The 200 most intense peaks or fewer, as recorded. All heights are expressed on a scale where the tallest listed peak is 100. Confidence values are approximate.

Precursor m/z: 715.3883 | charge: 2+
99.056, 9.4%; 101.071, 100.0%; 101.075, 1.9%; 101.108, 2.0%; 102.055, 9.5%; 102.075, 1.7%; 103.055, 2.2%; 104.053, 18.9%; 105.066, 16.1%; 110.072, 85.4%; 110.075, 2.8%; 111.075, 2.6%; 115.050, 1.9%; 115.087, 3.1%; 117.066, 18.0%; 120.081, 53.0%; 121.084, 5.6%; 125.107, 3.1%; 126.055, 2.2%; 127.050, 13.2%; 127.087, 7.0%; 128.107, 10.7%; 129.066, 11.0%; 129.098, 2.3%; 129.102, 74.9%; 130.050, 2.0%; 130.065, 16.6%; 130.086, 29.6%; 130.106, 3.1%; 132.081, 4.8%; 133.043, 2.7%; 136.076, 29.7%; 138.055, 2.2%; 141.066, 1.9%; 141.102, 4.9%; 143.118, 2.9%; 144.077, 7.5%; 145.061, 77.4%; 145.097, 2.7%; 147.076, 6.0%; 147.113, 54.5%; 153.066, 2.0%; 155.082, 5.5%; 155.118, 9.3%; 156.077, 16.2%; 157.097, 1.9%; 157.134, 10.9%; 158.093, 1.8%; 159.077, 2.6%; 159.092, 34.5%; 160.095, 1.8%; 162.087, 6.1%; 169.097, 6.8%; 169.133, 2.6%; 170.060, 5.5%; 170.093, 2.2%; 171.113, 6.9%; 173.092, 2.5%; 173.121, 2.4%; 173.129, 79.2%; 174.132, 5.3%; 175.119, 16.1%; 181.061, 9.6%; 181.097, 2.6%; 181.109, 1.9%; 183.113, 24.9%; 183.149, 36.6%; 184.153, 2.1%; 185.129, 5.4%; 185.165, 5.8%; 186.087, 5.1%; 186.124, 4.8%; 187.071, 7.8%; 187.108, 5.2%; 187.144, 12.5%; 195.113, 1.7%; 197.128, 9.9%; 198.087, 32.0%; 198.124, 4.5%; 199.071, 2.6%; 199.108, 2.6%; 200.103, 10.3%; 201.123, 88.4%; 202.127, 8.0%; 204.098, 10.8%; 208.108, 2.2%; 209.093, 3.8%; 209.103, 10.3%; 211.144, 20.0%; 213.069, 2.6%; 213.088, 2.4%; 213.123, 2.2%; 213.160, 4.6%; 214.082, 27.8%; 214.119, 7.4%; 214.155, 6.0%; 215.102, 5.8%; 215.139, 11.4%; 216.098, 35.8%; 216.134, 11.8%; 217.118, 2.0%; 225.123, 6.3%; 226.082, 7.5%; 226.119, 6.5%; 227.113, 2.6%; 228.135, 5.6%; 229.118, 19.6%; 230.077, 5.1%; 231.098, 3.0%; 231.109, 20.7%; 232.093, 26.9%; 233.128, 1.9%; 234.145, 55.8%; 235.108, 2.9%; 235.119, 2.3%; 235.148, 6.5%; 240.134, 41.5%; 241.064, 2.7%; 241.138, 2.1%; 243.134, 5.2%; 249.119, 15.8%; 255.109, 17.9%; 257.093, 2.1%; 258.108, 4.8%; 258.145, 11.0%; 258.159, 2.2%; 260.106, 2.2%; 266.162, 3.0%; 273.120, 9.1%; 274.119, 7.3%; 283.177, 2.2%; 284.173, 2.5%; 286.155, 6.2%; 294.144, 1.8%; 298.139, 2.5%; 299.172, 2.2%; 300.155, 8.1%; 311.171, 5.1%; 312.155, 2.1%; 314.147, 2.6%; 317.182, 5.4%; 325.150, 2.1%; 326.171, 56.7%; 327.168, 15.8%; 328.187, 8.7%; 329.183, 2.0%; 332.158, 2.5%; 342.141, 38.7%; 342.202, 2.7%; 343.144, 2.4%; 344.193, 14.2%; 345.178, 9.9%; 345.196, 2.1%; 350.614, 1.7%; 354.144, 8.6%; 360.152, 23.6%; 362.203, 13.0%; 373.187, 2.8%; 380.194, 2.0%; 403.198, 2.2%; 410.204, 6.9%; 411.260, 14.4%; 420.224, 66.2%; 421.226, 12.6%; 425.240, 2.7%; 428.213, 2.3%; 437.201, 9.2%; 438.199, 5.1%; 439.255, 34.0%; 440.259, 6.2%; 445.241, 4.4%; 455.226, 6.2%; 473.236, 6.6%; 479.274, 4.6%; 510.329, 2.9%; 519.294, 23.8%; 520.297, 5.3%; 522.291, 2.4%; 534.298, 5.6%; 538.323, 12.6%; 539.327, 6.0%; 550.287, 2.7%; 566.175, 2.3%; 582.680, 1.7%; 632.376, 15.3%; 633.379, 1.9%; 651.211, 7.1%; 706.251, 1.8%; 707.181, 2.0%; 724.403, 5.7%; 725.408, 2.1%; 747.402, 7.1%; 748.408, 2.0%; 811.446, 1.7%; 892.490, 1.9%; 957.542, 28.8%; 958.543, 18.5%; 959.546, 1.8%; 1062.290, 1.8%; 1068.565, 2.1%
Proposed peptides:
#1 LSGSQPIDIVWSK (confidence 99%)
Modifications: none
Molecular formula: C65H104N16O20
Calculated monoisotopic mass: 1428.7613 Da
Precursor error: +0.5 ppm
Intensity explained: 49%
Bonds covered: 10 of 12
Precursor neutral mass: 1428.762 Da
Order not fixed by the main ion series: L1-S2, P6-I7
Peak annotations:
101.071 → imm Q
101.108 → imm K
129.102 → y1-H2O
130.086 → y1-NH3
147.113 → y1
159.092 → imm W
160.095 → imm W+i
173.129 → a2
174.132 → a2+i
183.113 → b2-H2O
201.123 → b2
202.127 → b2+i
214.082 → int SGS-H2O
216.134 → y2-H2O
217.118 → y2-NH3
232.093 → int SGS
234.145 → y2
235.148 → y2+i
240.134 → b3-H2O
241.138 → b3-H2O+i
255.109 → int GSQ-H2O
258.145 → b3
273.120 → int GSQ
317.182 → a4
326.171 → int PID
327.168 → b4-H2O
328.187 → int DIV
342.202 → int IDI
345.178 → b4
360.152 → int SGSQ
373.187 → int VWS
403.198 → y3-NH3
420.224 → y3
421.226 → y3+i
439.255 → int PIDI
440.259 → int PIDI+i
445.241 → a5
455.226 → b5-H2O
473.236 → b5
479.274 → y8^2
519.294 → y4
520.297 → y4+i
534.298 → y9-H2O^2
538.323 → int PIDIV
539.327 → int PIDIV+i
632.376 → y5
633.379 → y5+i
724.403 → int PIDIVW
725.408 → int PIDIVW+i
747.402 → y6
748.408 → y6+i
957.542 → y8
958.543 → y8+i
959.546 → y8+2i
1068.565 → y9-NH3

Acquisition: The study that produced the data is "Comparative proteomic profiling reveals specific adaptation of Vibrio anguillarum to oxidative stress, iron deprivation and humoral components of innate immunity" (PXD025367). The study examines how the fish pathogen Vibrio anguillarum adapts its proteome to conditions mimicking vibriosis: growth phase, oxidative stress, iron limitation and exposure to salmon serum (complement). Cell pellets and secretomes were profiled by label-free proteomics. The sample: organism: Vibrio anguillarum. Enzyme used for proteolysis: trypsin. Spectra were recorded on Q Exactive using HCD fragmentation.